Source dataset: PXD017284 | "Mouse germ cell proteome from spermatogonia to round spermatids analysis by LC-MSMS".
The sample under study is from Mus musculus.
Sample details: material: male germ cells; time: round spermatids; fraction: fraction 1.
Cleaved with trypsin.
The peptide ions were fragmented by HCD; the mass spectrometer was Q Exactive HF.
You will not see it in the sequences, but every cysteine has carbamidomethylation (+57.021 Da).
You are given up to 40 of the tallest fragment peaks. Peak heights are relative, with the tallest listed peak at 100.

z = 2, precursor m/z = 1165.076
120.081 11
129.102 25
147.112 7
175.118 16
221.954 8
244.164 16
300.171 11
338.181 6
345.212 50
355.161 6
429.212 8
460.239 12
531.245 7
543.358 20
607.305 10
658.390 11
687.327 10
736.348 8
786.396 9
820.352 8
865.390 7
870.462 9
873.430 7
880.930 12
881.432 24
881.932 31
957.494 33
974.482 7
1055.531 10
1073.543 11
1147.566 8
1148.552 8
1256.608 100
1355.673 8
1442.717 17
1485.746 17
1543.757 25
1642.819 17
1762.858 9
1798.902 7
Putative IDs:
- EDKGTGVVTSVPSDSPDDLAALR (prob. 99%)
Modified residues: none | Matched intensity: 52% | Cleavages seen: 11 of 22 | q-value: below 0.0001 | Protein: Leucine--tRNA ligase, cytoplasmic (Lars1, Q8BMJ2) | Residues: 384-406 | Order not shown by the fragments: E1-T5, G6-V7, P12-D14, P16-D17, L19-L22
Marked peaks: 175.118 [y1]; 355.161 [b3-H2O]; 531.245 [b5]; 543.358 [y5]; 658.390 [y6]; 687.327 [b7]; 786.396 [b8]; 870.462 [y8]; 957.494 [y9]; 974.482 [b10]; 1055.531 [b11-H2O]; 1073.543 [b11]; 1256.608 [y12]; 1355.673 [y13]; 1442.717 [y14]; 1543.757 [y15]; 1642.819 [y16]; 1798.902 [y18]